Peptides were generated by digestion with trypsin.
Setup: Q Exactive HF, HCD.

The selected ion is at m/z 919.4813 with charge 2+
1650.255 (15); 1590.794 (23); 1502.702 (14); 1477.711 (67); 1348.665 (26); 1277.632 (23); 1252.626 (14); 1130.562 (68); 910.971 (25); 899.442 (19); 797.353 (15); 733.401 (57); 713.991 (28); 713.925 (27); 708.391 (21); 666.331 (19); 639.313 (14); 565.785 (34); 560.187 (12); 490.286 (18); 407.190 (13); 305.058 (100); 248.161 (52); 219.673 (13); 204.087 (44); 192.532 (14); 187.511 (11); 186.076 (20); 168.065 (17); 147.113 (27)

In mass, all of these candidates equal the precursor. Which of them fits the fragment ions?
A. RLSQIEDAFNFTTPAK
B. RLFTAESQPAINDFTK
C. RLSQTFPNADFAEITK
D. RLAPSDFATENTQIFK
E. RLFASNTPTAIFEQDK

C, i.e. RLSQTFPNADFAEITK. The b and y ions that match come to 1 for A, 3 for B, 13 for C, 1 for D and 1 for E.

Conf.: 0.99
Identified fragments:
* 147.11 = y1
* 248.16 = y2
* 490.29 = y4
* 708.39 = y6
* 1252.63 = y11
* 733.40 = b6
* 1130.56 = b10
* 565.79 = b10^2
* 1277.63 = b11
* 639.31 = b11^2
* 1348.67 = b12
* 1477.71 = b13
* 1590.79 = b14
* 910.97 = parent-NH3^2